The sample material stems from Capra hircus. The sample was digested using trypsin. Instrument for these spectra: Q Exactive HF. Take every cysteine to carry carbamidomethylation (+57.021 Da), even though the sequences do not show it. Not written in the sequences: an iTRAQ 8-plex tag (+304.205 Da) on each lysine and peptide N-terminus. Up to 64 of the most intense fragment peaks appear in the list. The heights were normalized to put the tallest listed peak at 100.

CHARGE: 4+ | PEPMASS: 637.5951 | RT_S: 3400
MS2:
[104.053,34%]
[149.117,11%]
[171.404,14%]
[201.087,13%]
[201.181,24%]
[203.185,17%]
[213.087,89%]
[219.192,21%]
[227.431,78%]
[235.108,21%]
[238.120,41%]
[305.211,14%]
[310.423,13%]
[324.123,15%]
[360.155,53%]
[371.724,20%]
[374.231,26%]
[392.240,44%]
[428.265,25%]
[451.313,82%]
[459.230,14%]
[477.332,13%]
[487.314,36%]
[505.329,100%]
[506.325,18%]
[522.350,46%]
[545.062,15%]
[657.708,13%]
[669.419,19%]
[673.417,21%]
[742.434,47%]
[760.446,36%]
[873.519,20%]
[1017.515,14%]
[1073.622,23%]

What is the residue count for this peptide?
18 amino acid residues.

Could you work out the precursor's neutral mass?
The value is 2546.351 Da, the product of (m/z − 1.00728) and 4.

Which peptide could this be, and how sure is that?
{"SLPASLAEPDFVMTDFAK": "99%"}

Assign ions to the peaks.
505.329 b2, 213.087 int PD, 451.313 y1, 360.155 int PDF, 742.434 b5-H2O, 522.350 y2, 392.240 b1, 760.446 b5, 487.314 b2-H2O, 104.053 immonium M, 1073.622 b8, 673.417 b4, 873.519 b6, 669.419 y3, 305.211 intact tag, 201.087 int AE, 477.332 a2

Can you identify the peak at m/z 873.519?
The identity of the m/z 873.519 peak is b6: the first 6 residues (SLPASL), charge 1+.

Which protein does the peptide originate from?
Ubiquitin-like modifier-activating enzyme 1 (UBA1, A0A452FHX6), residues 413 to 430.